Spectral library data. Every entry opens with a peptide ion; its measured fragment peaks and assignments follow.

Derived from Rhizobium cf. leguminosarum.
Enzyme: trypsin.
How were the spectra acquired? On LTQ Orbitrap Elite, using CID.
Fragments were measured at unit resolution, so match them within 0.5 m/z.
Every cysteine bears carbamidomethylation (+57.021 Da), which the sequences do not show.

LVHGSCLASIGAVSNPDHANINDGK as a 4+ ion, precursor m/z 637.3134
370.16 16
374.01 26
418.59 15
419.58 32
420.08 20
449.11 17
454.11 50
461.05 27
463.17 21
473.25 55
475.09 39
486.22 16
487.32 24
496.68 53
497.21 26
498.89 20
503.58 27
505.78 34
510.68 238
511.17 95
518.62 15
519.69 102 b10(2+)
520.26 36
520.75 23
527.17 20
534.18 27
539.20 32
540.68 55
541.26 86 y10(2+) or y16(3+)
548.24 41
548.67 28
567.62 16
570.18 44
570.77 30
574.74 43
575.27 44
575.84 18
577.12 31
579.70 28
580.14 33
583.76 80 b12(2+)
584.11 33
586.27 21
588.54 18
597.70 135 y11(2+)
598.24 57
598.69 53
610.85 28
619.25 53
624.29 37
624.75 41
625.52 27
627.83 45
628.33 78
628.67 55
641.21 21
667.83 36
673.26 17
676.83 52
677.25 46
677.66 25
690.84 209 y13(2+)
691.20 192
692.11 17
704.36 15
717.29 27
718.33 19
724.76 22
726.35 198 y14(2+)
726.89 94
727.67 26
746.35 29
746.71 24
754.84 999 y15(2+)
755.26 759
756.34 66
768.44 19
801.36 25
802.20 17
811.35 55
811.75 46
836.41 21
838.34 51 b8
839.18 20 b8 iso1
843.45 16
845.38 23
854.94 95 y17(2+)
855.44 71
855.85 64
868.47 16
890.28 21
890.90 16
907.30 53
908.36 21
925.38 50 b9
926.37 15 b9 iso1
949.44 21
1045.49 19
1080.54 17
1166.60 16
Match probability: 99%

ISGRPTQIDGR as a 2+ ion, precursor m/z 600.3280
171.91 11
174.92 12
197.77 13
200.90 10
208.84 17
214.90 39 y2-NH3
231.92 439 y2
232.78 31
283.93 18
285.99 11
287.97 10
312.92 12
326.92 16
354.87 14
386.00 11
387.10 11
393.58 10
393.86 10
397.00 23 b4-NH3
414.01 111 b4
415.10 19 b4 iso1
416.01 14
425.95 15
460.09 13
499.94 11
501.40 11
504.41 10
537.11 10
543.58 11
551.13 13
556.15 17
561.63 13
568.11 21
569.14 13
570.21 77 y5-H2O
571.13 18
572.09 16
573.56 11
576.04 12
578.17 23
578.50 19
579.12 17
582.16 98
582.51 85
583.17 62
584.23 11
585.12 21
588.13 16
590.17 25
590.68 62
591.12 218 p-H2O(2+)
591.61 177
675.26 14
740.22 14
741.12 12
768.17 18
768.46 12
769.17 14
786.21 221 y7
787.23 75 y7 iso1
825.28 14
853.36 40 b8
854.44 10 b8 iso1
855.20 16
870.34 11
871.32 16
896.28 16
904.37 13
934.21 11
938.28 11
950.37 28 b9-H2O
951.35 26
967.79 10
968.38 999 b9
969.37 452 b9 iso1
970.28 30
982.29 21 y9-NH3
989.29 12
990.35 20
1025.38 38 b10
1026.32 17 b10 iso1
1043.54 14
1044.27 17
1069.60 21
Match probability: 99%

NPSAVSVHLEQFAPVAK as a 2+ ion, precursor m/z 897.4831
288.00 83
333.93 95
351.91 94
414.04 657 y4
415.03 86 y4 iso1
447.03 142
451.94 106
469.09 128 b5
485.17 170 y5
520.09 107
521.02 132
538.00 108
539.08 130 b6-NH3
575.10 96
632.18 188 y6
637.03 104
646.17 230
655.18 197 b7
690.55 109
715.25 118
726.18 103
743.19 130
748.22 371 y14(2+)
748.71 134
759.27 193
760.19 197 y7
764.97 80
773.01 94
775.20 261 b8-NH3
776.12 107 b8-NH3 iso1
782.83 136
783.28 134
788.77 123
789.25 79 b15(2+)
790.27 719
790.69 541
791.84 509
792.24 568 b8
792.78 92
815.19 102
827.06 75
832.13 76
840.37 251 y16(2+)
840.67 257
844.78 121
858.37 135
859.35 100
859.70 77
862.29 235
863.31 85
864.36 94
870.25 92
871.29 246 y8-H2O
872.27 123
878.37 188
879.36 516
880.22 382
887.29 103 b9-H2O
888.21 258
888.77 81
889.33 129 y8
905.24 80 b9
922.23 86
993.22 101
994.42 76
1000.19 95
1002.38 277 y9
1003.46 189 y9 iso1
1018.35 98
1021.51 152
1034.23 176
1035.22 226
1083.37 123
1084.21 129
1139.52 999 y10
1140.46 459 y10 iso1
1149.52 99
1156.30 82
1163.38 78
1220.32 101
1224.30 75
1224.51 82
1238.56 250 y11
1239.54 183 y11 iso1
1277.47 87
1281.49 179 a12
1309.50 304 b12
1310.71 85
1325.57 665 y12
1326.55 445 y12 iso1
1363.22 79
1363.62 113 b13-NH3
1380.56 629 b13
1381.56 578 b13 iso1
1424.66 261 y13
1425.62 142 y13 iso1
1495.75 153 y14
1519.63 74
1576.59 168 b15
1577.73 161 b15 iso1
Match probability: 99%